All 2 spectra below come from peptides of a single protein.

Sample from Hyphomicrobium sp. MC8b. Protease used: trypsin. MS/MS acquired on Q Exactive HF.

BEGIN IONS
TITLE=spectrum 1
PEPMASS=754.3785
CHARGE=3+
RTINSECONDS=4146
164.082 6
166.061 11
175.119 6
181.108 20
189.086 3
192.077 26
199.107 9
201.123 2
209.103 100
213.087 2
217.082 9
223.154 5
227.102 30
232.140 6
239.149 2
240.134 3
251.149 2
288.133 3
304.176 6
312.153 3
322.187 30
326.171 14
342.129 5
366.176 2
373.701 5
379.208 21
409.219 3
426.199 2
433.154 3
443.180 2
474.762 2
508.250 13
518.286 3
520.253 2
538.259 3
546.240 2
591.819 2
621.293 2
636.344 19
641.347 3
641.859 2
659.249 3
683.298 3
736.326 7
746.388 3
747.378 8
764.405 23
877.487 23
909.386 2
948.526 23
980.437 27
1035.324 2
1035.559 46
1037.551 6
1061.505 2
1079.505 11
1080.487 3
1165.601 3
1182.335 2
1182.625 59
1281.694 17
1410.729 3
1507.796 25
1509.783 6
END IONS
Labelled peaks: 175.119 -> y1 +R | 232.140 -> y2 +G | 379.208 -> y3 +F | 508.250 -> y4 +E | 636.344 -> y5 +K | 764.405 -> y6 +Q | 877.487 -> y7 +I | 948.526 -> y8 +A | 474.762 -> y8^2 | 1035.559 -> y9 +S | 518.286 -> y9^2 | 1182.625 -> y10 +F | 591.819 -> y10^2 | 209.103 -> b2 +AH | 1079.505 -> b10 | 746.388 -> y6-H2O | 747.378 -> y6-NH3 | 373.701 -> y6-H2O^2 | 1165.601 -> y10-NH3 | 181.108 -> a2 | 189.086 -> internal SE-CO | 199.107 -> internal PE-CO | 213.087 -> internal DP | 217.082 -> internal SE | 227.102 -> internal PE | 342.129 -> internal DPE | 433.154 -> internal SETD | 443.180 -> internal ETDP
Peptide: AHVSETDPEIFSAIQKEFGR
Estimated confidence: 0.99
Lower-ranked matches: nothing close

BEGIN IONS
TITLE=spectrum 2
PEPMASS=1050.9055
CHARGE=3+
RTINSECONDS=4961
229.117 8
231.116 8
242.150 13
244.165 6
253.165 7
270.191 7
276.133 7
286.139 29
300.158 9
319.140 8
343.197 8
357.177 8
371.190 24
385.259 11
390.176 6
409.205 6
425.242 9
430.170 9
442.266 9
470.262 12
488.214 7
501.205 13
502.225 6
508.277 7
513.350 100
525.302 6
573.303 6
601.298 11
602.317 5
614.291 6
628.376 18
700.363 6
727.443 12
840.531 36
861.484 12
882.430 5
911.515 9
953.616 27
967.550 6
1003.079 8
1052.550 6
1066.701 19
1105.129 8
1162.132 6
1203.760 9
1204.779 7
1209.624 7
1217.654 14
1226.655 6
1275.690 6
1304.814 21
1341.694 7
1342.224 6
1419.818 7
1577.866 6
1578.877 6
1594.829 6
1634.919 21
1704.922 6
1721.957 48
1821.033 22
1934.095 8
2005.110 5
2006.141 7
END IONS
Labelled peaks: 244.165 -> y2 +PK | 513.350 -> y4 +LR | 628.376 -> y5 +D | 727.443 -> y6 +V | 840.531 -> y7 +L | 953.616 -> y8 +I | 1066.701 -> y9 +L | 1203.760 -> y10 +H | 1304.814 -> y11 +T | 1419.818 -> y12 +D | 1634.919 -> y15 +GGT | 1721.957 -> y16 +S | 861.484 -> y16^2 | 1821.033 -> y17 +V | 1934.095 -> y18 +L | 967.550 -> y18^2 | 2005.110 -> y19 +A | 1003.079 -> y19^2 | 1105.129 -> y21^2 +GF | 1162.132 -> y22^2 +N | 1275.690 -> y24^2 +VQ | 242.150 -> b3 +ALG | 371.190 -> b4 +E | 470.262 -> b5 +V | 601.298 -> b6 +M | 700.363 -> b7 +V | 1704.922 -> y16-NH3 | 1217.654 -> y23-NH3^2 | 343.197 -> a4 | 442.266 -> a5 | 573.303 -> a6 | 229.117 -> internal EV | 231.116 -> internal VM | 270.191 -> internal LR | 276.133 -> internal GFA | 286.139 -> internal GEV | 319.140 -> internal NGF | 390.176 -> internal NGFA
Peptide: ALGEVMVQNGFALVSGGTDTHLILVDLRPK
Estimated confidence: 0.99
Lower-ranked matches: nothing close

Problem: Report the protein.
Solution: Serine hydroxymethyltransferase (glyA, N0BCL8, Hyphomicrobium denitrificans).

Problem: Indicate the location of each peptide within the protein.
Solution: AHVSETDPEIFSAIQKEFGR (18-37), ALGEVMVQNGFALVSGGTDTHLILVDLRPK (308-337).

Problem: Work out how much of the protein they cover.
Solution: In residues: 50 of 434, or 12%.